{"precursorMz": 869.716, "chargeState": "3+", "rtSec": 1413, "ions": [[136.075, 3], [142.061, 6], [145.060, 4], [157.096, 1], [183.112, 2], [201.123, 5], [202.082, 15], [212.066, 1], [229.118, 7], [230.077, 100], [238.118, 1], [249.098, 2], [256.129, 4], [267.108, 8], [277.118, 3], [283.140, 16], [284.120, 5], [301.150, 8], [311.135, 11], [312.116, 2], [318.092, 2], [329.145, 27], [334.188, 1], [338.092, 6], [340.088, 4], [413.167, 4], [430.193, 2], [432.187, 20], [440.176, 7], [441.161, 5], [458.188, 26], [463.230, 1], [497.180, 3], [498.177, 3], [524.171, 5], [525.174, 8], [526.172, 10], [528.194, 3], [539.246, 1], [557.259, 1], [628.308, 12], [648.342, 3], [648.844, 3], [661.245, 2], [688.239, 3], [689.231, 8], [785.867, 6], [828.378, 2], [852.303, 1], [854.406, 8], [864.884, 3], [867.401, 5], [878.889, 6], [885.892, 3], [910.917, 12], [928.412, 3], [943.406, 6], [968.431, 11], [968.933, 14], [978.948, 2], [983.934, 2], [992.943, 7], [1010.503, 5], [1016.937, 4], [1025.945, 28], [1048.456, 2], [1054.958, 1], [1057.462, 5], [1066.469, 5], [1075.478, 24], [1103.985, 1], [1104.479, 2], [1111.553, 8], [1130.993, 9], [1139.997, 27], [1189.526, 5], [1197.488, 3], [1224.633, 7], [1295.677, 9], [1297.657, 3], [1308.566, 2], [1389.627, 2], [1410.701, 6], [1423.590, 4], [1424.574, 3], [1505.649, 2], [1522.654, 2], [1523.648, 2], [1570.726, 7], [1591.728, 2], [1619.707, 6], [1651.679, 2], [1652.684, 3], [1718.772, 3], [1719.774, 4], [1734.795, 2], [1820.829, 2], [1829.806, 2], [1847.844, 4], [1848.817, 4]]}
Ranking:
1. D(cam)GVEVDDSYC(cam)DALTRPEPVHEF (0.35)
2. (cam)-DGVEVDDSYC(cam)DALTRPEPVHEF (0.35)
These differ only in where the modification sits.
Observed mass: 2606.126 Da
Peak identities, assuming the first:
b2: 230.077
y17++: 1025.945
b3: 329.145
y19++: 1139.997
b4: 458.188
y18++: 1075.478
y3: 432.187
a2: 202.082
y16++ isotope: 968.933
y5: 628.308
y15++: 910.917
b3-H2O: 311.135
y16++: 968.431
y19-H2O++: 1130.993
y11: 1295.677
a3: 301.150
y9: 1111.553
y7: 854.406
int. HE: 267.108
int. VE: 229.118
b4-H2O: 440.176
y13: 1570.726
y10: 1224.633
y12: 1410.701
y13++: 785.867
y8: 1010.503
y14++: 867.401
int. VE-CO: 201.123
y18-H2O++: 1066.469
y20++: 1189.526
y17-H2O++: 1016.937
a1: 145.060
y2-H2O: 277.118
y11++ isotope: 648.844
y11++: 648.342
imm(Y): 136.075
y15: 1820.829
a4: 430.193
int. DDS: 318.092
int. HE-H2O: 249.098
int. GV: 157.096
b2-H2O: 212.066
b5: 557.259
int. EPVH: 463.230
int. PVH: 334.188
b5-H2O: 539.246

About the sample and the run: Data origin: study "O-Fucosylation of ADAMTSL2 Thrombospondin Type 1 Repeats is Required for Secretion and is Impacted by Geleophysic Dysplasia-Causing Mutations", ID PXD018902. organism=Mus musculus. Experimental condition: strain: HEK293T (expression host); material: purified recombinant ADAMTSL2-Myc-6xHis protein. The peptides come from proteins digested with chymotrypsin. The mass spectrometer used was Q Exactive, with HCD as the fragmentation method.